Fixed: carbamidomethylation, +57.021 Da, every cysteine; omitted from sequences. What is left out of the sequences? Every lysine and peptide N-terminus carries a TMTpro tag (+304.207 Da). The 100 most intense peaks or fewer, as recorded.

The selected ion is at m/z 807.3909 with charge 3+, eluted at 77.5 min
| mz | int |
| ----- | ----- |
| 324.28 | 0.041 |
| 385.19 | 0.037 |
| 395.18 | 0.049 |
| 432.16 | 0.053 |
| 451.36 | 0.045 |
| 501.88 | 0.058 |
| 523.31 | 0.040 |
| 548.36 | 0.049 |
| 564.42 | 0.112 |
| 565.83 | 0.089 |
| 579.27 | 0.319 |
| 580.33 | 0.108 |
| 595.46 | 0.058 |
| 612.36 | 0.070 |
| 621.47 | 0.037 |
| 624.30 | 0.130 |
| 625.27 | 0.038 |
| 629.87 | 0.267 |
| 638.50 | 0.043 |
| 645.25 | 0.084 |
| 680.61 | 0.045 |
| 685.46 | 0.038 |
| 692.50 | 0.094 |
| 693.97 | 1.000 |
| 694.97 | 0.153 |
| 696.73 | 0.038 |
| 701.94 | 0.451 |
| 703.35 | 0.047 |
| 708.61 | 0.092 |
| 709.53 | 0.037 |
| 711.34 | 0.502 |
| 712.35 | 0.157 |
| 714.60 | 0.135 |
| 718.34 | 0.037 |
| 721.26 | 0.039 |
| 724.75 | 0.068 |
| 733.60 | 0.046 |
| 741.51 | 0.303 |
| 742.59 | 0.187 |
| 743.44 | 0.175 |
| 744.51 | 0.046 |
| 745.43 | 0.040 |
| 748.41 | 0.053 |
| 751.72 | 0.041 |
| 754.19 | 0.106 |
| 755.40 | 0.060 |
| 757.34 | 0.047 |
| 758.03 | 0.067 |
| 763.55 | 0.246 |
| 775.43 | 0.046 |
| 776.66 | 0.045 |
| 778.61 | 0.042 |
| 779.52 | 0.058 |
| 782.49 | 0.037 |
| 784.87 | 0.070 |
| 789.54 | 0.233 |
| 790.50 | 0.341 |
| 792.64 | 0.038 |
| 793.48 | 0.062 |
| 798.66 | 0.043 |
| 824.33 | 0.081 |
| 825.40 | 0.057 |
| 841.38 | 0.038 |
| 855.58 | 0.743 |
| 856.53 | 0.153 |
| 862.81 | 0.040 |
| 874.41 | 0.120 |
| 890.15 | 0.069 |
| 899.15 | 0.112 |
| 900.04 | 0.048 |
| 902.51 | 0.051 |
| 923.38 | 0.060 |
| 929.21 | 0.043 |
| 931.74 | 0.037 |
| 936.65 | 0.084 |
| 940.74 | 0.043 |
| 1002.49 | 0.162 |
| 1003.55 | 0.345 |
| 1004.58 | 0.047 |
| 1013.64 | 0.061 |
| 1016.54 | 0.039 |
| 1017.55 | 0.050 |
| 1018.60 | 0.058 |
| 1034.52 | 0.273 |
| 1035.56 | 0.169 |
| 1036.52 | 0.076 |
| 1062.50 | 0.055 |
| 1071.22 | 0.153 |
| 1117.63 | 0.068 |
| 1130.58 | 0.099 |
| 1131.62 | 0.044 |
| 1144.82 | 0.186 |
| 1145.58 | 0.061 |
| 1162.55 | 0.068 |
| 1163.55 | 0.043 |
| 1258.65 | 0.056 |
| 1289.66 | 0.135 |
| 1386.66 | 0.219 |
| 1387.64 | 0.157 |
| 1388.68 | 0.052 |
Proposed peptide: GSMYMQQQQPLLSTQDFN
Reliability: 0.99
PTMs: only the fixed ones
Precursor mass error: +1.5 ppm
Explained intensity: 43%
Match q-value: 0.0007
Protein match: Mitochondrial import receptor subunit TOM70 (TOMM70, O94826)
Specificity: one end was not made by the enzyme
Residues whose order the peaks leave open: G1-M5, P10-L11
Fragment annotation:
395.18,y3
523.31,y4
624.30,y5
711.34,y6
824.33,y7
1034.52,y9
1162.55,y10
874.41,b5
1002.49,b6
1130.58,b7
565.83,b7^2+
1258.65,b8
629.87,b8^2+
1386.66,b9
693.97,b9^2+
855.58,b12^2+
899.15,b13^2+
1071.22,b16^2+
1144.82,b17^2+
1016.54,y9-H2O
625.27,y5 isotope
712.35,y6 isotope
1035.56,y9 isotope
1131.62,b7 isotope
1163.55,y10 isotope
1387.64,b9 isotope

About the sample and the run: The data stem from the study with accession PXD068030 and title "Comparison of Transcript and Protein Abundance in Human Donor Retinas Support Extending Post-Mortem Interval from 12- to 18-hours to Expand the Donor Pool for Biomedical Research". The biological material was derived from Homo sapiens. Conditions of this sample: material: retina (macular punch inferior to fovea); mixed in multiplex: post-mortem interval 12 h and 18 h, 7 donors; fraction: high pH fraction 23% acetonitrile. Proteolysis was carried out with trypsin. Measured on Orbitrap Eclipse (CID). Fragment m/z values are accurate only to about 0.5.